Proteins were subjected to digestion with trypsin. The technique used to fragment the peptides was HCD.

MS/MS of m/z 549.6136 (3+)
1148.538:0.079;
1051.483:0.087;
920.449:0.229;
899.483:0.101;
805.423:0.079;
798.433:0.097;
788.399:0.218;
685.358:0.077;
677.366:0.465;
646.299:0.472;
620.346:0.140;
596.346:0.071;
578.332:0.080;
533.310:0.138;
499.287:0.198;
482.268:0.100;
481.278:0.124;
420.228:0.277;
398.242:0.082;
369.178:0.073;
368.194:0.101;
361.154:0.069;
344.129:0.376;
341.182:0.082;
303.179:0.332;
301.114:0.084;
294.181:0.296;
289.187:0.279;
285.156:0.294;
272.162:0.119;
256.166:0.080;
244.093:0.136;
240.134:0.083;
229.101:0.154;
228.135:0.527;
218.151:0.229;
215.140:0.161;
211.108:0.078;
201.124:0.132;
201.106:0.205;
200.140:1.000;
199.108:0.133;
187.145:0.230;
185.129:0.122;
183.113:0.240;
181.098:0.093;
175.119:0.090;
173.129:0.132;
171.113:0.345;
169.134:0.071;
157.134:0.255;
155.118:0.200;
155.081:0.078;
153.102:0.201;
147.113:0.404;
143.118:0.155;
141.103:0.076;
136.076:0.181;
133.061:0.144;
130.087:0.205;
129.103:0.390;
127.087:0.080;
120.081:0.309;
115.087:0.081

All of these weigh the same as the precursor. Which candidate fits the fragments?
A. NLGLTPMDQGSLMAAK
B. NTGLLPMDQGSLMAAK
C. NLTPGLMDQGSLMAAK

Selected: A, NLGLTPMDQGSLMAAK.

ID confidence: 99%
Assignments: y1 (147.113) | y2 (218.151) | y3 (289.187) | y4 (420.228) | y5 (533.310) | y6 (620.346) | y7 (677.366) | y8 (805.423) | y9 (920.449) | y10 (1051.483) | y11 (1148.538) | b2 (228.135) | b3 (285.156) | b4 (398.242) | b5 (499.287) | b6 (596.346) | y1-H2O (129.103) | y1-NH3 (130.087) | y2-NH3 (201.124) | y3-NH3 (272.162) | y8-NH3 (788.399) | b2-NH3 (211.108) | b5-H2O (481.278) | b5-NH3 (482.268) | b6-H2O (578.332) | a2 (200.140) | LG-CO internal (143.118) | LG internal (171.113) | TP-H2O internal (181.098) | LT-CO internal (187.145) | TP internal (199.108) | PM-CO internal (201.106) | LT internal (215.140) | PM internal (229.101) | DQ internal (244.093) | DQG internal (301.114) | PMD internal (344.129)